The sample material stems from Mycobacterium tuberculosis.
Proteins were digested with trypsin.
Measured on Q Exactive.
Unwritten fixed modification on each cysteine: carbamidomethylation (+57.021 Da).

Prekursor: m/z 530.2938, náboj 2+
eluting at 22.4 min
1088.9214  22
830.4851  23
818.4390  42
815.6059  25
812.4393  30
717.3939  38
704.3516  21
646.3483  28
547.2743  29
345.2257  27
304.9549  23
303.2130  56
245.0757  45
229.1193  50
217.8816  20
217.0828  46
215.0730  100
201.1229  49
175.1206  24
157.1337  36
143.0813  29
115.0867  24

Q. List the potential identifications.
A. AAVTAVSDAVR
Confidence in the match: confident

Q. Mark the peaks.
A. 115.09 = a(2), 143.08 = b(2), 175.12 = y(1), 345.23 = y(3), 547.27 = y(5), 646.35 = y(6), 717.39 = y(7), 818.44 = y(8)

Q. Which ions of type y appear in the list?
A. y1, y3, y5, y6, y7 and y8.